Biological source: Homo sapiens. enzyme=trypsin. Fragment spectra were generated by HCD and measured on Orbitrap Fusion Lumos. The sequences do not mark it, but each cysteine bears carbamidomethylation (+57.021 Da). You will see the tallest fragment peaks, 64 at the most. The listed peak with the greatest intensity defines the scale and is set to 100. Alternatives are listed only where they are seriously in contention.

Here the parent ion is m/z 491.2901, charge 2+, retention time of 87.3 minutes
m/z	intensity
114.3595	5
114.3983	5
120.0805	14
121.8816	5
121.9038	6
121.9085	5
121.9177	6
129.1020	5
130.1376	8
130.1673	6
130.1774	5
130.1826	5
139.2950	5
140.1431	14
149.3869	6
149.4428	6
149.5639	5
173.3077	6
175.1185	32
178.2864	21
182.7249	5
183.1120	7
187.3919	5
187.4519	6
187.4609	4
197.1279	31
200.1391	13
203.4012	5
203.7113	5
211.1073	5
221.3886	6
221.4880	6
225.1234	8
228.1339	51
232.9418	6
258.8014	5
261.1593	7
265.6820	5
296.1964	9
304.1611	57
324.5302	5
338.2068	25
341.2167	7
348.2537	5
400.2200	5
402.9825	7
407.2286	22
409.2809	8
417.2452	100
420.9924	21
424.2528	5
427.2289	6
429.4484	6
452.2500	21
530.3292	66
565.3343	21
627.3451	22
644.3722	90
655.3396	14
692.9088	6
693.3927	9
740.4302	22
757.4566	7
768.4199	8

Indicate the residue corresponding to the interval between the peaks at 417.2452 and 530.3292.
It works out to 113.0840, which fits leucine or isoleucine (L/I) (residue mass 113.0841).

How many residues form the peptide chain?
8 amino acid residues.

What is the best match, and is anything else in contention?
[-17.0265]-QILNIIER (99%)

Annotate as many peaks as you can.
175.1185: y1 | 197.1279: a2 | 200.1391: int. LN-CO | 225.1234: b2 | 228.1339: int. LN | 304.1611: y2 | 338.2068: b3 | 341.2167: int. ILN | 400.2200: y3-NH3 | 417.2452: y3 | 424.2528: a4 | 452.2500: b4 | 530.3292: y4 | 565.3343: b5 | 627.3451: y5-NH3 | 644.3722: y5 | 740.4302: y6-NH3 | 757.4566: y6

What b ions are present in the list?
b2, b3, b4 and b5.